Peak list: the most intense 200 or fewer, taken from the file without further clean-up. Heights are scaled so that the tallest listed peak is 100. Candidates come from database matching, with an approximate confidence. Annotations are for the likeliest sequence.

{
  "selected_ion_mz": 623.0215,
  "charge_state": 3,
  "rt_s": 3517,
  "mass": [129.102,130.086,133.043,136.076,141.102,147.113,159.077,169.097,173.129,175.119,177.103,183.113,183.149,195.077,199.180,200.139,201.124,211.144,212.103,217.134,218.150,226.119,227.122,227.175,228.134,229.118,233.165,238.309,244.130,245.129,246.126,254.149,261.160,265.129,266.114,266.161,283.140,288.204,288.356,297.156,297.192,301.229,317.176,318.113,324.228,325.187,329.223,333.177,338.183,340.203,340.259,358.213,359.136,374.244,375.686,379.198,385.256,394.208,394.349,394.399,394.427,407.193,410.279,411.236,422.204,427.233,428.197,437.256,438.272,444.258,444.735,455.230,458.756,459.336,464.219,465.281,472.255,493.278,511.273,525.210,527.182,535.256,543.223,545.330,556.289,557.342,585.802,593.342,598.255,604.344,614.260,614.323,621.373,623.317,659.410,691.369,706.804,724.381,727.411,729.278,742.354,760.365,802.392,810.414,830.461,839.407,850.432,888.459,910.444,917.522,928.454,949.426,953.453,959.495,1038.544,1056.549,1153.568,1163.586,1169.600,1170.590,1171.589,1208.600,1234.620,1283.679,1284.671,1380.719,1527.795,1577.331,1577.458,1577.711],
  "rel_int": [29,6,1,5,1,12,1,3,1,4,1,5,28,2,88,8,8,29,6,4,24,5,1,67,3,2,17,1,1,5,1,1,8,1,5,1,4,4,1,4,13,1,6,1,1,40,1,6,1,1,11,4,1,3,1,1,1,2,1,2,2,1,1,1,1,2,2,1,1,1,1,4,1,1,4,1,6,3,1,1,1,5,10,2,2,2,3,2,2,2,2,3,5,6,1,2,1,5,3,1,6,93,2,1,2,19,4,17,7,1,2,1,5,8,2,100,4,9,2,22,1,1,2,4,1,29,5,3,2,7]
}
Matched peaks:
129.10 → y(1)-18
130.09 → y(1)-17
141.10 → internal-PA-28
147.11 → y(1)
169.10 → internal-PA
183.15 → internal-PL-28
199.18 → a(2)
200.14 → y(2)-18
201.12 → y(2)-17
211.14 → internal-PL
212.10 → internal-NP
217.13 → internal-FP-28
218.15 → y(2)
226.12 → internal-PQ
227.12 → internal-PQ+i
227.18 → b(2)
228.13 → internal-LN
233.17 → internal-LF-28
245.13 → internal-FP
261.16 → internal-LF
283.14 → internal-NPA
297.16 → internal-PQA
297.19 → internal-PAK
318.11 → internal-AMD
325.19 → internal-PLN
333.18 → y(3)
340.26 → b(3)
358.21 → internal-LFP
374.24 → internal-ILF
411.24 → internal-NPAK
428.20 → internal-PQAM
444.74 → y(8)(2+)
464.22 → y(4)
472.26 → internal-FPLN
493.28 → internal-PLNPA
535.26 → y(5)
543.22 → internal-PQAMD
585.80 → y(11)(2+)
593.34 → internal-PAKPQA
614.26 → internal-PQAMDA
621.37 → internal-PLNPAK
742.35 → y(7)-18
760.37 → y(7)
888.46 → y(8)
959.50 → y(9)
1038.54 → y(10)-18
1056.55 → y(10)
1153.57 → y(11)-17
1170.59 → y(11)
1171.59 → y(11)+i
1283.68 → y(12)
1284.67 → y(12)+i
1380.72 → y(13)
1527.80 → y(14)
Peptide call: LILFPLNPAKPQAMDAK
Estimated confidence: near certain
Could also be: -
Elemental formula: C87H143N21O22S
Calculated monoisotopic mass: 1866.0437 Da
Intensity explained: 81%
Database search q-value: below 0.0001
Precursor neutral mass: 1866.043 Da

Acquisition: The sample material stems from Schistosoma mansoni. The sample: material: esophageal fragment; time: adult, 45 days after mouse infection. Cleavage enzyme: trypsin.